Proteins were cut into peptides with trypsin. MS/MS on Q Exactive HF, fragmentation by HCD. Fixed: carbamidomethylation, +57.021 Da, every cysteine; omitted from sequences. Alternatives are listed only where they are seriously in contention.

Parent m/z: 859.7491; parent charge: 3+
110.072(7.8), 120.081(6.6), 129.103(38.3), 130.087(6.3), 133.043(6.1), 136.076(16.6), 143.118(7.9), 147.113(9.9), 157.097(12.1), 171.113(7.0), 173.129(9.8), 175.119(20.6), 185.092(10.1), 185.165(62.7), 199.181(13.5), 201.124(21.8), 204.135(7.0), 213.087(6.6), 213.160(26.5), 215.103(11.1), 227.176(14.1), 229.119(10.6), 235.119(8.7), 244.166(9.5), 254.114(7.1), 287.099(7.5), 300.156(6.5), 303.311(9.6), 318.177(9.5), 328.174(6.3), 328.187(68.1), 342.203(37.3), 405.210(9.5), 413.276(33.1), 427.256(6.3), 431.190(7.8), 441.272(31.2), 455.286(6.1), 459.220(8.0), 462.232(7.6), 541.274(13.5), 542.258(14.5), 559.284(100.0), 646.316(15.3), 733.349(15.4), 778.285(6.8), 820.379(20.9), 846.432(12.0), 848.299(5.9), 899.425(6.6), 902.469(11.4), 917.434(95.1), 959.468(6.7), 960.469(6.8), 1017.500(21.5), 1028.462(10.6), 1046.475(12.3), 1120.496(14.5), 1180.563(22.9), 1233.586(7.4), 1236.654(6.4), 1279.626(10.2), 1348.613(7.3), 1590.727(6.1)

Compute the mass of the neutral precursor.
(m/z − 1.00728) × 3 = 2576.225 Da.

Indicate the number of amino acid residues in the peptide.
Residue count: 24.

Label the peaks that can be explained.
y1 +K = 147.113, y2 +G = 204.135, y3 +N = 318.177, y4 +S = 405.210, y5 +G = 462.232, y6 +P = 559.284, y7 +S = 646.316, y8 +S = 733.349, y9 +S = 820.379, y10 +P = 917.434, y10^2+ = 459.220, y11 +E = 1046.475, b2 +LV = 213.160, b3 +D = 328.187, b4 +I = 441.272, y1-H2O = 129.103, y1-NH3 = 130.087, y6-H2O = 541.274, y6-NH3 = 542.258, y10-H2O = 899.425, y11-H2O = 1028.462, a2 = 185.165, a4 = 413.276, PS-CO internal = 157.097, SL-CO internal = 173.129, PS internal = 185.092, II-CO internal = 199.181, SL internal = 201.124, VD internal = 215.103, II internal = 227.176, DI internal = 229.119, DII internal = 342.203, imm C(cam) = 133.043

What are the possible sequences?
1. LVDIICDKMNESLEPSSSPGSNGK, very high, 99%

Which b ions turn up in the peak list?
b2, b3 and b4.